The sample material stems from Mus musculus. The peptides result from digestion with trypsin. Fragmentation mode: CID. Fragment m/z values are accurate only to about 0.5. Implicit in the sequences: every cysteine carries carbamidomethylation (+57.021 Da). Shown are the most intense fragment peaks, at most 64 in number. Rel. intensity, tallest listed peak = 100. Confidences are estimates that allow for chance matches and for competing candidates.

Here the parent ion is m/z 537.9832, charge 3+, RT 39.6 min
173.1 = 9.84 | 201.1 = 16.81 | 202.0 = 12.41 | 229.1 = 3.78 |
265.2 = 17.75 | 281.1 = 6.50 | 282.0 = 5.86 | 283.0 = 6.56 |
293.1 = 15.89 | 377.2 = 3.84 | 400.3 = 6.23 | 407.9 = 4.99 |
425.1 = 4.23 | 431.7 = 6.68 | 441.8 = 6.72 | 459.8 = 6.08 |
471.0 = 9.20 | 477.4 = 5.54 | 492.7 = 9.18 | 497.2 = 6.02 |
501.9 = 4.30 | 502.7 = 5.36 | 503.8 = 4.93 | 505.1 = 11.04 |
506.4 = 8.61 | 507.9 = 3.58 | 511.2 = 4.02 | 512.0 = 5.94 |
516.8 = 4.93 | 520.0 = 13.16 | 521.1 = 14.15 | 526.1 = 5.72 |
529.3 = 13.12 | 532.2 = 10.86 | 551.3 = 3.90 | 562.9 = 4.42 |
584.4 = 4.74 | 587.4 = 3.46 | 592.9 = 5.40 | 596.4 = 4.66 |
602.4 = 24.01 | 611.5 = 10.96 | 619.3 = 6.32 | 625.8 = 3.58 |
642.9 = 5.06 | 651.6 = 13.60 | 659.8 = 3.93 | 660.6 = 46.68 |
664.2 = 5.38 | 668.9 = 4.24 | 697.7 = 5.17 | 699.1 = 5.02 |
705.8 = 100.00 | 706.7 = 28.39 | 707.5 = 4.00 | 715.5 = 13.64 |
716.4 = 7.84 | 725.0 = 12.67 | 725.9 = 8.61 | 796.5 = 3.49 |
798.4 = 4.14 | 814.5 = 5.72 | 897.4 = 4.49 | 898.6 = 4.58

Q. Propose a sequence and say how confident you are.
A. YEEEIK(+6)VLSDK(+6)LK(+6) 0.99

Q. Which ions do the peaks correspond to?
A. a2 = 265.2; b2 = 293.1; y3 = 400.3; y7(2+) = 407.9; p-18(3+) = 532.2; b4 = 551.3; y5-18 = 584.4; y5 = 602.4; y11-18(2+) = 651.6; y11(2+) = 660.6; b5 = 664.2; y6 = 715.5; y6 isotope = 716.4; y12(2+) = 725.0; b6 = 798.4; y7 = 814.5; b7 = 897.4

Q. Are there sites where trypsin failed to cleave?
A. Missed sites: 0.